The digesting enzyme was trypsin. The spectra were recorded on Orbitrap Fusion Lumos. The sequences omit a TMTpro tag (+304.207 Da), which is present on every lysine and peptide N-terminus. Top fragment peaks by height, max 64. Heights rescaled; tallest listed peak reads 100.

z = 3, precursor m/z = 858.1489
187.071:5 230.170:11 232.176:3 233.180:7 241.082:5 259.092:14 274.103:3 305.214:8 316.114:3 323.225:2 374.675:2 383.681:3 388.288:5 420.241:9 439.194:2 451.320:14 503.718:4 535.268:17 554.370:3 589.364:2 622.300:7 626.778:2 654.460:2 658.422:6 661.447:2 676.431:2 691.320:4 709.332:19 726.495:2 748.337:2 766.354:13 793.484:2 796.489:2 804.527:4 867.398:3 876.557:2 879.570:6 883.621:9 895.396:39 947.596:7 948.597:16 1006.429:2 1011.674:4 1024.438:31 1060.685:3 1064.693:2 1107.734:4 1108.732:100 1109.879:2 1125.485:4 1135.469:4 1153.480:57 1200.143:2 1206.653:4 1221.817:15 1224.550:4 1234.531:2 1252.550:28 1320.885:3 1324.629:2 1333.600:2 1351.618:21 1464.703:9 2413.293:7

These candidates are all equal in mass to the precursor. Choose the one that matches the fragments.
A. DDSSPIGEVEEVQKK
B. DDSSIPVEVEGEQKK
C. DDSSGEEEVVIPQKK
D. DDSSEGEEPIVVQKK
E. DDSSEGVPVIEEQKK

(C)
Ion types: b and y; matched: 7 for A, 7 for B, 17 for C, 10 for D and 8 for E.

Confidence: firm, 99%
Interpreted peaks: 187.071 = internal-GE | 241.082 = internal-EE-H2O | 259.092 = internal-EE | 274.103 = internal-SGE | 305.214 = cleaved tag | 316.114 = internal-GEE | 420.241 = b1+ | 451.320 = y1+ | 535.268 = b2+ | 622.300 = b3+ | 658.422 = internal-PQK | 691.320 = b4-H2O+ | 709.332 = b4+ | 748.337 = b5-H2O+ | 766.354 = b5+ | 867.398 = a6+ | 883.621 = y2+ | 895.396 = b6+ | 1006.429 = b7-H2O+ | 1011.674 = y3+ | 1024.438 = b7+ | 1108.732 = y4+ | 1125.485 = a8+ | 1135.469 = b8-H2O+ | 1153.480 = b8+ | 1221.817 = y5+ | 1224.550 = a9+ | 1234.531 = b9-H2O+ | 1252.550 = b9+ | 1320.885 = y6+ | 1333.600 = b10-H2O+ | 1351.618 = b10+ | 1464.703 = b11+